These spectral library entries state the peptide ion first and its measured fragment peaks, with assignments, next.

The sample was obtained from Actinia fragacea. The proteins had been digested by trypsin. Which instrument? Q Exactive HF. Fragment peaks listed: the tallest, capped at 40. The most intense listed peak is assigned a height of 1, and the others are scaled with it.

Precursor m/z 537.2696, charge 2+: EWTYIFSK
-----
[101.0711, 0.31]
[102.0552, 0.11] = a1
[120.0807, 0.66] = immonium F
[129.1021, 0.43] = y1-H2O
[130.0650, 1.00]
[130.0861, 0.36] = y1-NH3
[132.0808, 0.17]
[136.0755, 0.46] = immonium Y
[147.1125, 0.39] = y1
[157.0606, 0.33]
[159.0916, 0.12] = immonium W
[175.1074, 0.26]
[183.1489, 0.26]
[187.0859, 0.16]
[199.1800, 0.16]
[201.1232, 0.21]
[210.4177, 0.13]
[227.1749, 0.14]
[233.1643, 0.20]
[234.1445, 0.62] = y2
[235.1071, 0.20] = internal FS
[237.1230, 0.19] = internal TY-CO
[265.1180, 0.30] = internal TY
[270.1229, 0.45]
[280.1080, 0.14]
[288.1338, 0.30] = a2
[298.1181, 0.20] = b2-H2O
[299.0609, 0.12]
[300.0614, 0.12]
[312.1541, 0.18]
[378.2018, 0.20] = internal TYI
[381.2122, 0.73] = y3
[399.1650, 0.19] = b3-H2O
[436.7658, 0.37]
[494.2964, 0.45] = y4
[657.3594, 0.29] = y5
[662.3904, 0.34]
[758.4057, 0.40] = y6
[775.4751, 0.16]
[872.5273, 0.28]
-----
ID confidence: very high, 99%

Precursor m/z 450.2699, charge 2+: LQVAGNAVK
-----
[104.0529, 0.07]
[120.0806, 0.11]
[129.1020, 0.22] = y1-H2O
[130.0861, 0.09] = y1-NH3
[131.1176, 0.78]
[136.0754, 0.14]
[147.1124, 0.25] = y1
[175.1184, 0.14]
[183.1123, 0.09]
[200.1391, 0.09] = internal QV-CO
[204.1338, 0.26]
[208.0964, 0.14]
[214.1545, 0.07] = a2
[225.1227, 0.37] = b2-NH3
[228.1338, 0.07] = internal QV
[242.1492, 0.86] = b2
[243.1080, 0.13] = internal AGN
[246.1808, 0.10] = y2
[314.1451, 0.17] = internal AGNA
[317.2177, 0.07] = y3
[319.1602, 0.19]
[339.1653, 0.08]
[368.1918, 0.11]
[384.7204, 0.21]
[385.2169, 0.22] = y8-NH3 2+
[396.1862, 0.12]
[413.2129, 0.20]
[432.2435, 0.20]
[488.2816, 0.22] = y5
[512.2814, 0.07]
[524.2440, 0.11]
[531.3130, 0.16]
[559.3177, 0.50] = y6
[641.3600, 0.14] = y7-NH3
[642.3444, 0.20]
[658.3859, 1.00] = y7
[769.4183, 0.29] = y8-NH3
[770.4072, 0.24]
[786.4441, 0.07] = y8
[787.4321, 0.10]
-----
ID confidence: very high, 99%

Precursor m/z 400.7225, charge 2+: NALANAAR
-----
[105.0660, 0.10]
[110.0713, 0.09]
[113.0709, 0.07]
[120.0807, 0.22]
[129.1020, 0.43]
[130.0861, 0.18]
[136.0753, 0.11]
[141.0656, 0.23]
[147.1124, 0.30]
[157.1331, 0.14] = internal AL-CO
[158.0921, 0.67] = a2
[169.0967, 0.07]
[175.1185, 0.25] = y1
[185.1280, 0.11] = internal AL
[186.0869, 0.39] = b2
[214.1178, 0.18]
[240.1336, 0.09]
[258.1443, 0.10]
[275.1709, 0.08]
[282.1440, 0.09] = b3-NH3
[294.1807, 0.19]
[299.1706, 0.21] = b3
[301.1869, 0.08]
[317.1924, 0.08] = y3
[386.2021, 0.08]
[404.1703, 0.14]
[431.2351, 0.25] = y4
[434.2501, 0.10]
[475.2500, 0.18]
[489.2088, 0.06]
[502.2716, 1.00] = y5
[506.2344, 0.52]
[507.7780, 0.06]
[543.2952, 0.06]
[588.3326, 0.13]
[615.3552, 0.72] = y6
[685.3503, 0.09]
[686.3951, 0.06] = y7
[696.3746, 0.28]
[702.3757, 0.14]
-----
ID confidence: very high, 99%